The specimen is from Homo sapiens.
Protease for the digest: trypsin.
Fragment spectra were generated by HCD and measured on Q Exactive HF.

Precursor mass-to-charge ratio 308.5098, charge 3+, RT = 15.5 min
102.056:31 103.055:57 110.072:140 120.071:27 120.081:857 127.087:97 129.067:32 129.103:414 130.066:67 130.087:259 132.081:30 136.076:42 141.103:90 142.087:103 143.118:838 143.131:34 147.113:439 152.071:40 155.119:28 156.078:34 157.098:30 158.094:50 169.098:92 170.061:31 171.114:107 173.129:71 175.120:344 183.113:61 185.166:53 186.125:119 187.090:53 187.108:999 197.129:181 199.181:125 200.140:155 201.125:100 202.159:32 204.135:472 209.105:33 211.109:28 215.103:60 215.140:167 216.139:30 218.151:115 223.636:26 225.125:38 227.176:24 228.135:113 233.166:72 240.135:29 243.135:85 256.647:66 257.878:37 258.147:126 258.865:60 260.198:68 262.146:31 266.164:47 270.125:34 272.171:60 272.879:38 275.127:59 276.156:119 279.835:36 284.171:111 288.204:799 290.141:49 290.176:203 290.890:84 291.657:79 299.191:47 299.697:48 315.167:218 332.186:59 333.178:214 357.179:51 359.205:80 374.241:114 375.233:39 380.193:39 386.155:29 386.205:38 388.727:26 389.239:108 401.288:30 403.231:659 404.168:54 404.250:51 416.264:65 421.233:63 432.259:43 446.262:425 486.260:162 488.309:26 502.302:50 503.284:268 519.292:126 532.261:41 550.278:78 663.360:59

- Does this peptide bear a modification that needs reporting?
  No, nothing to report.

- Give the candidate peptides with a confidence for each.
  FLLEHHK
Conf.: 99%

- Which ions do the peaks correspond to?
  147.11: y1
284.17: y2
421.23: y3
550.28: y4
663.36: y5
332.19: y5(2+)
388.73: y6(2+)
374.24: b3
503.28: b4
129.10: y1-H2O
130.09: y1-NH3
266.16: y2-H2O
532.26: y4-H2O
380.19: b6-H2O(2+)
233.17: a2
404.17: internal-EHH
102.06: immonium E
110.07: immonium H
120.08: immonium F